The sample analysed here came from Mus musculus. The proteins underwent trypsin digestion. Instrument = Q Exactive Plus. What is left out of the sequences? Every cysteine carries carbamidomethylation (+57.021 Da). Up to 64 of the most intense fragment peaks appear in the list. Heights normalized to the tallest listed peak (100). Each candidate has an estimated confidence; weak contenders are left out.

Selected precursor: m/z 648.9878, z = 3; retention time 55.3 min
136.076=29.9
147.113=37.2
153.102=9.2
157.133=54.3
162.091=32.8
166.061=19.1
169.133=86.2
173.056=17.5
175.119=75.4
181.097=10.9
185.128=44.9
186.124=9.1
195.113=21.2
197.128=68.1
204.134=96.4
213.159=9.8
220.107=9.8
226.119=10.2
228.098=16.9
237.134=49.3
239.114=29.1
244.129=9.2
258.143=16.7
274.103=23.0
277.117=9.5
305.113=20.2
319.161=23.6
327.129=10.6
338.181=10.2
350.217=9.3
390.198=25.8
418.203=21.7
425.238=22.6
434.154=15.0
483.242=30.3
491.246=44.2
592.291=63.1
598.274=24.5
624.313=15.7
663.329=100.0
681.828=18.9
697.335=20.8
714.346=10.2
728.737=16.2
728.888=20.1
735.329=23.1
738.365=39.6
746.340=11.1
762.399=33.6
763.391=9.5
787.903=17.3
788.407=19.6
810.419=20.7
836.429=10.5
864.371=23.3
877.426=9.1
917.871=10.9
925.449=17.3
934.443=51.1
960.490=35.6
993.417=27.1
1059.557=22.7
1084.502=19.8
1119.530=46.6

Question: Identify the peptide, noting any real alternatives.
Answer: GDTPVLDKGQGDVATTAN(deam)GK
Conf.: secure, 99%

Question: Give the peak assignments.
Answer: [(147.113, "y1"), (173.056, "b2"), (186.124, "y2-H2O"), (204.134, "y2"), (274.103, "b3"), (319.161, "y3"), (390.198, "y4"), (425.238, "int(PVLD)"), (491.246, "y5"), (592.291, "y6"), (624.313, "y13++"), (663.329, "y7"), (681.828, "y14++"), (738.365, "y15++"), (762.399, "y8"), (787.903, "y16++"), (788.407, "y16++ isotope"), (836.429, "y17++"), (877.426, "y9"), (934.443, "y10"), (1119.530, "y12")]

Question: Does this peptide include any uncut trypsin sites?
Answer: 1 in total, after K8.

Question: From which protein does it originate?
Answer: C-Jun-amino-terminal kinase-interacting protein 3 (Mapk8ip3, Q9ESN9), residues 867 to 886; it is shared, with other genes numbering 1.

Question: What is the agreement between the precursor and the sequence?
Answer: Calc. m/z 648.9885, error -1.0 ppm.